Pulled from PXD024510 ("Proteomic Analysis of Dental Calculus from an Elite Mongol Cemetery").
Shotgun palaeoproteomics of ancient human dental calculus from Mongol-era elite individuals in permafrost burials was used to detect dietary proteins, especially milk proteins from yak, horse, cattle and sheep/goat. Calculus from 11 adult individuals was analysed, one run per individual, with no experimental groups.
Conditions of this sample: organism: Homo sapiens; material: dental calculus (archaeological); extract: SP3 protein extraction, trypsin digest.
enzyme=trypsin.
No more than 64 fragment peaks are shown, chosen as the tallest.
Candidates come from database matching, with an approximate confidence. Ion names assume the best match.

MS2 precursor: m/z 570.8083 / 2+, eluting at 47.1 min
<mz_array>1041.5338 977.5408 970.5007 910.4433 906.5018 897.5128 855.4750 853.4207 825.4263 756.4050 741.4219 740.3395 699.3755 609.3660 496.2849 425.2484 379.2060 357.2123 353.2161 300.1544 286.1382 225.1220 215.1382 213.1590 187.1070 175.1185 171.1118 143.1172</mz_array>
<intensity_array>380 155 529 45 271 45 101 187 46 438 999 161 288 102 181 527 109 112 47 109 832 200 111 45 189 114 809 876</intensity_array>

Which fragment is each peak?
y4 425.2484; y5 496.2849; y6 609.3660; y7 756.4050; y8 855.4750; y9 970.5007; y10 1041.5338; b2 171.1118; b3 286.1382; b8 853.4207; b9 910.4433; y2-H2O 213.1590; y9-CH4SO 906.5018; y10-CH4SO 977.5408; a2 143.1172; a8 825.4263; int. IAHG 379.2060

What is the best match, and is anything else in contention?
{"VADVM[+15.9949]IAHGIV": "99%"}

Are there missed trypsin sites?
No missed sites.

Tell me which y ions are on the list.
y4, y5, y6, y7, y8, y9 and y10.